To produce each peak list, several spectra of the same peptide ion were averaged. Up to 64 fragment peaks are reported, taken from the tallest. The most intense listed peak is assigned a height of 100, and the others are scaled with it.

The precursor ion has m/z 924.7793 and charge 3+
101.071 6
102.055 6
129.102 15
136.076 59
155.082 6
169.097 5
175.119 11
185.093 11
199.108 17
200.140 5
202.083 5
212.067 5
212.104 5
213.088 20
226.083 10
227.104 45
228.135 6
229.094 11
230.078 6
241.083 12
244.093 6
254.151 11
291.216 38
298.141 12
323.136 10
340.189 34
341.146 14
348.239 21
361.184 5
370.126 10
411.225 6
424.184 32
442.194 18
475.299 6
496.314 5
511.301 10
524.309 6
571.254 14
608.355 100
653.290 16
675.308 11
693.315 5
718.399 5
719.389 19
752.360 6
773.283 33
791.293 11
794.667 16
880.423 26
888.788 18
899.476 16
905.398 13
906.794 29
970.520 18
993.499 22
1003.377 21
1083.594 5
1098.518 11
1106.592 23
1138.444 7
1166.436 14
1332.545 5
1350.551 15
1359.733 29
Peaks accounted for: 101.071 = immonium Q, 102.055 = immonium E, 136.076 = immonium Y, 291.216 = y1, 298.141 = int(APE), 340.189 = int(PEI), 348.239 = y2, 411.225 = int(IAPE), 511.301 = y3, 524.309 = int(PEIIA), 608.355 = y4, 693.315 = b5-98, 719.389 = y5-17, 773.283 = b5-18, 791.293 = b5, 899.476 = y6, 905.398 = b7-98, 970.520 = y7, 1003.377 = b7, 1083.594 = y8, 1138.444 = a8, 1166.436 = b8, 1332.545 = b10-18, 1350.551 = b10
Suggested sequence: [+144.1021]-TFC[+57.0215]GT[+79.9663]PDYIAPEIIAYQPYGK[+144.1021]
ID confidence: moderate, 75%
Other contenders: [+144.1021]-T[+79.9663]FC[+57.0215]GTPDYIAPEIIAYQPYGK[+144.1021] (very low, 20%)
The doubt is over which residue is modified.

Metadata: The sample analysed here came from Plasmodium falciparum. Ion dissociation was performed by HCD.